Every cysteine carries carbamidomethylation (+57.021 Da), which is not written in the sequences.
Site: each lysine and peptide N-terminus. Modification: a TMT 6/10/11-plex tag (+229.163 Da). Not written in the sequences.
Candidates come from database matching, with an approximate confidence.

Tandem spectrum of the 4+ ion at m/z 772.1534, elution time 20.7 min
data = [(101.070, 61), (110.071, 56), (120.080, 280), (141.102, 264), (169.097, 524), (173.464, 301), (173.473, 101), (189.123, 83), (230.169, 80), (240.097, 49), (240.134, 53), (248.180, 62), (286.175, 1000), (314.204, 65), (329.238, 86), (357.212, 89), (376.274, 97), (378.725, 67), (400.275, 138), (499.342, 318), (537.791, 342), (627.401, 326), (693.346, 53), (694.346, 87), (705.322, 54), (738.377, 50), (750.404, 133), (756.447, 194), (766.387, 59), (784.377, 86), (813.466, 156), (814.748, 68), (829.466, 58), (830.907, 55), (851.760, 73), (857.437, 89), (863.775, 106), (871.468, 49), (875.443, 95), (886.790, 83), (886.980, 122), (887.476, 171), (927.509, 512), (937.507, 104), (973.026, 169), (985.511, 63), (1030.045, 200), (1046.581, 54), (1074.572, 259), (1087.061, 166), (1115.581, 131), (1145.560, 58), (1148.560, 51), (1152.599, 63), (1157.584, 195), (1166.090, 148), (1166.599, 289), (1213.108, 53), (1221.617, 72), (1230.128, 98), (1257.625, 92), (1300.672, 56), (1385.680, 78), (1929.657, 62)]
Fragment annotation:
mz,ion
189.123,y2
286.175,y3
357.212,y4
329.238,b1
400.275,b2
499.342,b3
627.401,b4
756.447,b5
813.466,b6
927.509,b7
1074.572,b8
1300.672,b10
829.466,b11^2
886.980,b12^2
937.507,b13^2
973.026,b14^2
1030.045,b15^2
1087.061,b16^2
1115.581,b17^2
1166.090,b18^2
1230.128,b19^2
738.377,y8-NH3
1157.584,b18-NH3^2
1221.617,b19-NH3^2
1046.581,a8
141.102,internal AP-CO
169.097,internal AP
240.134,internal AAP
871.468,internal PEKDTA
101.070,Imm-Q
120.080,Imm-F
230.169,whole tag
887.476,b12^2 13C
1166.599,b18^2 13C
Ranking:
1) VAVQEGNFPEKDTANNGTQQAAAPAV (confidence 0.99)
PTMs: only the fixed ones | Calculated mass: 3084.5882 Da | Precursor mass error: -1.2 ppm | Intensity explained: 71% | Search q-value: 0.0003 | Source protein: Uncharacterized protein (CTHT_0013550, G0S1G8) | Location: 266-291 | Organism: Chaetomium thermophilum

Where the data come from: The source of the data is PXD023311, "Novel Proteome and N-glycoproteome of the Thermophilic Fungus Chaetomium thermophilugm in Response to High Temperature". The material is from Thermochaetoides thermophila. For digestion, trypsin was used. The measurements used Q Exactive Plus as the mass spectrometer and HCD for fragmentation.